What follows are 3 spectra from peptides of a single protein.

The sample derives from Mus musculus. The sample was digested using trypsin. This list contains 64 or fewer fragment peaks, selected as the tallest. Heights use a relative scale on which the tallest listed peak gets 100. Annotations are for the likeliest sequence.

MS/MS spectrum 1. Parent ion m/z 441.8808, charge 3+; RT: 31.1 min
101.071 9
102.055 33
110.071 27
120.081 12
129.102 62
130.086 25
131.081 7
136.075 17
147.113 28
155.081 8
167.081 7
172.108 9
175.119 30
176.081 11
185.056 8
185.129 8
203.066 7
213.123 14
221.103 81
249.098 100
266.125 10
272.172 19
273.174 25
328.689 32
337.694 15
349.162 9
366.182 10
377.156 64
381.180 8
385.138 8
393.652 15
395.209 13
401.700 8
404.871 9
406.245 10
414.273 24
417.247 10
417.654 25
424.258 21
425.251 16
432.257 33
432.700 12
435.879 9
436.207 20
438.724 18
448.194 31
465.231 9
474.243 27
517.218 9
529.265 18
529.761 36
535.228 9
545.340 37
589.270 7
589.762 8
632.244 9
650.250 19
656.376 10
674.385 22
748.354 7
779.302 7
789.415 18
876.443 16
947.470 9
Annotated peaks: 147.113 is y1 | 432.257 is y3 | 545.340 is y4 | 273.174 is y4++ | 674.385 is y5 | 337.694 is y5++ | 789.415 is y6 | 395.209 is y6++ | 876.443 is y7 | 438.724 is y7++ | 947.470 is y8 | 474.243 is y8++ | 404.871 is y10+++ | 249.098 is b2 | 377.156 is b3 | 448.194 is b4 | 535.228 is b5 | 650.250 is b6 | 779.302 is b7 | 589.270 is b10++ | 129.102 is y1-H2O | 130.086 is y1-NH3 | 656.376 is y5-H2O | 328.689 is y5-H2O++ | 529.265 is y9-H2O++ | 529.761 is y9-NH3++ | 517.218 is b5-H2O | 632.244 is b6-H2O | 221.103 is a2 | 349.162 is a3 | 435.879 is precursor-H2O+++ | 436.207 is precursor-NH3+++ | 185.056 is int(SD-H2O) | 203.066 is int(SD) | 266.125 is int(HQ) | 101.071 is immonium Q | 102.055 is immonium E | 110.071 is immonium H
Assignment: [-17.0265]-QHQASDEIREK
Reliability: high, 99%
Other contenders: n/a

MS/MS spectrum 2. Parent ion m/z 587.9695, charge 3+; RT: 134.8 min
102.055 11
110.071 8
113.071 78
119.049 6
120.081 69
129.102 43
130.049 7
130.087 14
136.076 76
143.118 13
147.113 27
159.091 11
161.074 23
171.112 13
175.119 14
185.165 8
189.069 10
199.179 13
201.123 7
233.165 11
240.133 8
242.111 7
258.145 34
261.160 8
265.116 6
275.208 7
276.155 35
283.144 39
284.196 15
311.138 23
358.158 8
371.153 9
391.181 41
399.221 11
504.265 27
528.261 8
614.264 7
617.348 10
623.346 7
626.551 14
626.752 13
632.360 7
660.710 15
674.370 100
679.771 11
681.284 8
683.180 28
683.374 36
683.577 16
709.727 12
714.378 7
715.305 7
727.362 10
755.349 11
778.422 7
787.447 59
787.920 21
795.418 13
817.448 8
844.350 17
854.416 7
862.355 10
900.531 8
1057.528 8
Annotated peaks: 147.113 is y1 | 276.155 is y2 | 391.181 is y3 | 504.265 is y4 | 617.348 is y5 | 674.370 is y6 | 787.447 is y7 | 900.531 is y8 | 311.138 is b2 | 862.355 is b7 | 129.102 is y1-H2O | 130.087 is y1-NH3 | 258.145 is y2-H2O | 614.264 is b5-H2O | 715.305 is b6-H2O | 844.350 is b7-H2O | 283.144 is a2 | 143.118 is int(LG-CO) | 171.112 is int(LG) | 265.116 is int(YT) | 284.196 is int(ILG) | 358.158 is int(IDE) | 399.221 is int(GLID) | 102.055 is immonium E | 120.081 is immonium F | 136.076 is immonium Y
Assignment: YFYTGTEILGLIDEK
Reliability: high, 99%
Other contenders: n/a

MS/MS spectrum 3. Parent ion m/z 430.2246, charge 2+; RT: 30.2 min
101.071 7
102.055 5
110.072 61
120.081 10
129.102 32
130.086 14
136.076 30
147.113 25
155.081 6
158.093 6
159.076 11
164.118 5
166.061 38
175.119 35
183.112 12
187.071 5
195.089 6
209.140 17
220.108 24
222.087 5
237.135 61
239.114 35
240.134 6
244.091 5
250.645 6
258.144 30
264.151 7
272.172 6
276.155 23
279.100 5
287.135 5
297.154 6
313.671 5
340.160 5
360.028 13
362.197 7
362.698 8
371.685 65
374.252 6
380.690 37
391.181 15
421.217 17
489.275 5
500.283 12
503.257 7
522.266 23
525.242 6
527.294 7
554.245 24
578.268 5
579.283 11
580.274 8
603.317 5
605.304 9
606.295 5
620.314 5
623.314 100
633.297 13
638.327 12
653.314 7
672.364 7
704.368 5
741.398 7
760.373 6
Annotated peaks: 175.119 is y1 | 522.266 is y4 | 623.314 is y5 | 760.373 is y6 | 380.690 is y6++ | 237.135 is b2 | 158.093 is y1-NH3 | 287.135 is y2-NH3 | 605.304 is y5-H2O | 371.685 is y6-H2O++ | 209.140 is a2 | 421.217 is precursor-H2O++ | 239.114 is int(HT) | 102.055 is immonium E | 110.072 is immonium H | 120.081 is immonium F
Assignment: VHTAFER
Reliability: fairly high, 95%
Other contenders: n/a
Apparently also in the isolation window: ITHTGQVYDEK (3+, m/z 430.88): 147.113 is y1 | 276.155 is y2 | 391.181 is y3 | 554.245 is y4 | 638.327 is b6 | 653.314 is y5

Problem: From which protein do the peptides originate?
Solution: Spectrin beta chain, erythrocytic (Sptb, P15508).